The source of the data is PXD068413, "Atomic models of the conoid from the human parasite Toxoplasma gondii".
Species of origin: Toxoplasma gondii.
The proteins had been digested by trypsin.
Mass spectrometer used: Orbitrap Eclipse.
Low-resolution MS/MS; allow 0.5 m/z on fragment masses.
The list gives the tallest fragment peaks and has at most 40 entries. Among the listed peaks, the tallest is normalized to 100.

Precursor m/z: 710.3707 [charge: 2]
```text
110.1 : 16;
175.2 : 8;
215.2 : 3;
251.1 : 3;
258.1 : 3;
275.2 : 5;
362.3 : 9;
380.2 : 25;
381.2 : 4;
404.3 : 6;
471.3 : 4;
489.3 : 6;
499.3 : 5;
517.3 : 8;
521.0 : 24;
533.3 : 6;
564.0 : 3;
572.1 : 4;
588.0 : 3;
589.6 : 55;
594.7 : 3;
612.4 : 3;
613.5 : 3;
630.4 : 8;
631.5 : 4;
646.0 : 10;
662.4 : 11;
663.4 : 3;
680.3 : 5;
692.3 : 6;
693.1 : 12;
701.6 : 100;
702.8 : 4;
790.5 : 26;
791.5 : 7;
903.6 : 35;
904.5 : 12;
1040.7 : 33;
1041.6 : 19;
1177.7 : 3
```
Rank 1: EIHHLKEETQR
Conf.: firm, 99%
PTMs: none; Elemental formula: C60H98N20O20; Calculated monoisotopic mass: 1418.7266 Da; Mass error: +0.2 ppm; Share of listed intensity explained: 88%; Bond coverage: 9 of 10; Protein: Uncharacterized protein (TGME49_239300, S8GG84); Location: 248-258; Organism: Toxoplasma gondii; Precursor neutral mass: 1418.727 Da; Order not fixed by the main ion series: T9-Q10
Fragment annotation: 110.1 = imm(H) | 175.2 = y1 | 215.2 = a2 | 362.3 = b3-H2O | 380.2 = b3 | 381.2 = b3 M+1 | 404.3 = y3 | 489.3 = a4 | 499.3 = b4-H2O | 517.3 = b4 | 521.0 = y8 2+ | 533.3 = y4 | 589.6 = y9 2+ | 612.4 = b5-H2O | 630.4 = b5 | 646.0 = y10 2+ | 662.4 = y5 | 663.4 = y5 M+1 | 701.6 = parent-H2O 2+ | 790.5 = y6 | 791.5 = y6 M+1 | 903.6 = y7 | 904.5 = y7 M+1 | 1040.7 = y8 | 1041.6 = y8 M+1 | 1177.7 = y9